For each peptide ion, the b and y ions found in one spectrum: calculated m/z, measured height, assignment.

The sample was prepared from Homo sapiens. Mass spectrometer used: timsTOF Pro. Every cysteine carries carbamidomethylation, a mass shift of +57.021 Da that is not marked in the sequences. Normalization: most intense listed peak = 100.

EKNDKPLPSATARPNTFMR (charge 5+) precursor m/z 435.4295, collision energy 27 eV
306.159 <82%> y2
308.158 <36%> b5 2+
383.189 <39%> y6 2+
413.227 <71%> b7 2+
453.228 <27%> y3
487.215 <63%> b4
496.758 <53%> y8 2+
547.282 <57%> y9 2+
554.276 <66%> y4
582.801 <45%> y10 2+
615.310 <46%> b5
626.317 <100%> y11 2+
626.830 <58%> b12 2+
668.318 <31%> y5
712.362 <37%> b6
731.385 <59%> y13 2+
765.371 <43%> y6
810.429 <23%> b15 2+
825.446 <32%> b7

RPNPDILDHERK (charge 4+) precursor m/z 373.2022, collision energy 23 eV
254.161 <32%> b2
285.161 <92%> y4 2+
368.204 <12%> b3
399.217 <49%> y6 2+
432.257 <26%> y3
461.243 <37%> b8 2+
513.272 <39%> y8 2+
561.799 <39%> y9 2+
569.315 <100%> y4
580.284 <15%> b5
684.342 <11%> y5
797.426 <25%> y6
910.510 <21%> y7

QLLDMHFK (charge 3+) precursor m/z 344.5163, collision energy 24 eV
294.181 <100%> y2
339.157 <76%> y5 2+
395.699 <41%> y6 2+
431.240 <85%> y3
443.218 <50%> b7 2+
452.241 <84%> y7 2+
562.281 <55%> y4
677.308 <79%> y5
790.392 <61%> y6

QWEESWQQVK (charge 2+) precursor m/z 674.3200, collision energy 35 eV
374.240 <67%> y3
444.188 <34%> b3
502.298 <100%> y4
688.378 <35%> y5
775.410 <44%> y6
904.452 <40%> y7
1033.495 <23%> y8
1102.459 <18%> b8